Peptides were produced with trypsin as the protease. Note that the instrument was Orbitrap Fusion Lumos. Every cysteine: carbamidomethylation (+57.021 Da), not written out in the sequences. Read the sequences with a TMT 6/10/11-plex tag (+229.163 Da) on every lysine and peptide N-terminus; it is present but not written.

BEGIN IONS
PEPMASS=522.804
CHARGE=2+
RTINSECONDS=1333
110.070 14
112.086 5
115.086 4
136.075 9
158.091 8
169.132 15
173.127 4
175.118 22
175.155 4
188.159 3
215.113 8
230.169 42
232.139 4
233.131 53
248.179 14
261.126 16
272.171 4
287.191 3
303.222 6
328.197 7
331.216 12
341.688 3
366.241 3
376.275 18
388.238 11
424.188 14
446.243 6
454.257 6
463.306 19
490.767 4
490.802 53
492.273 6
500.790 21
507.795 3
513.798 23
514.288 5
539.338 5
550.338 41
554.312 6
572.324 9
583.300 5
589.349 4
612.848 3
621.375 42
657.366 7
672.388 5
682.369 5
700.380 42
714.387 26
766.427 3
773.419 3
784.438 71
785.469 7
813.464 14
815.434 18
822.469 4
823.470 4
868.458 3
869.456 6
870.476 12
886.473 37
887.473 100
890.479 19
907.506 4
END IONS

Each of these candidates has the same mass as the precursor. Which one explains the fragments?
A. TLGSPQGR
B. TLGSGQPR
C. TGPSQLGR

Answer: C, TGPSQLGR. Per candidate, the matched b and y ions number 6 for A, 5 for B and 9 for C.

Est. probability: 99%
Peak labels: y1 = 175.118, y2 = 232.139, y6 = 657.366, y7 = 714.387, b1 = 331.216, b2 = 388.238, b4 = 572.324, b5 = 700.380, b6 = 813.464, y1-NH3 = 158.091, y2-NH3 = 215.113, y3-NH3 = 328.197, b4-H2O = 554.312, b5-H2O = 682.369, a1 = 303.222, a5 = 672.388, a6 = 785.469, precursor-H2O++ = 513.798, precursor-NH3++ = 514.288, imm R-NH3 = 112.086, intact tag = 230.169